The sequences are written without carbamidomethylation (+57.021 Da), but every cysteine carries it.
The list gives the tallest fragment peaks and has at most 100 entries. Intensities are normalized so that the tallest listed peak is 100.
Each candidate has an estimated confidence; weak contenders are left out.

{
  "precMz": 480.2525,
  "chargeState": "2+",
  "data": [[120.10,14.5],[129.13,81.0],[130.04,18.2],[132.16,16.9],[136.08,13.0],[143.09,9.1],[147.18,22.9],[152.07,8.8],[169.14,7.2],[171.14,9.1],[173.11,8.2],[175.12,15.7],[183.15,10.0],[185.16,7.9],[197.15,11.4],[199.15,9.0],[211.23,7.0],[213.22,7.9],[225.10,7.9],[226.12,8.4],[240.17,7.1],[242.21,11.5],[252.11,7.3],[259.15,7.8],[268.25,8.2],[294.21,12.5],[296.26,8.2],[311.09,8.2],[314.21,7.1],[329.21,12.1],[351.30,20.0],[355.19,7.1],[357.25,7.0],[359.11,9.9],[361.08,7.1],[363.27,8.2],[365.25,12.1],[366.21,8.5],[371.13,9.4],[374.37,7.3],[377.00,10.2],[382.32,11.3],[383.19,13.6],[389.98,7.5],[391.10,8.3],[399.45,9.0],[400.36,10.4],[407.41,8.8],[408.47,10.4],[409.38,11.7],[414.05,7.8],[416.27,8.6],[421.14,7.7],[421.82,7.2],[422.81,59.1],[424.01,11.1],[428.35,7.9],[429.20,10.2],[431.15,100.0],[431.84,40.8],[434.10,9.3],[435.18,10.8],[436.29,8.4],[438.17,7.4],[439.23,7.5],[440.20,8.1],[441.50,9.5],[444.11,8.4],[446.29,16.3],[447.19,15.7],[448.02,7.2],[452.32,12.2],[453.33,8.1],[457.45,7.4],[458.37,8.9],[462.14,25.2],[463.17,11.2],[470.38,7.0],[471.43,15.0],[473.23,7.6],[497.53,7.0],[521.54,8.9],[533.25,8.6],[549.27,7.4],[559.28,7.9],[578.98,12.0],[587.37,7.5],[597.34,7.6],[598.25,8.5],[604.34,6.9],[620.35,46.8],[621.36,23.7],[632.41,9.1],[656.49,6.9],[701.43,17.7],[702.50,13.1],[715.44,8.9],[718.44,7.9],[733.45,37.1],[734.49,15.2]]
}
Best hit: KIT[Phospho]QVYK
How sure: about even, 60%
Precursor neutral mass: 958.490 Da
Fragment annotation:
y1-18 129.13
imm. Y 136.08
y1 147.18
b2-17 225.10
b2 242.21
y3 409.38
precursor-98(2+) 431.15
precursor-18(2+) 471.43
b4-18 533.25
y5-98 620.35
y5-98+i 621.36
b5-18 632.41
b6-98 715.44
y5 718.44
y6-98 733.45
y6-98+i 734.49

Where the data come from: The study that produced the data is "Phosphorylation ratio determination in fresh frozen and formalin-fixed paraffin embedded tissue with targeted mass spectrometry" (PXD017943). Biological source: Homo sapiens. The sample: material: fresh frozen brain tissue; clinical group: normal brain. Mass spectrometer used: Orbitrap Fusion Lumos. Fragment masses are of low resolution, good to about 0.5 m/z.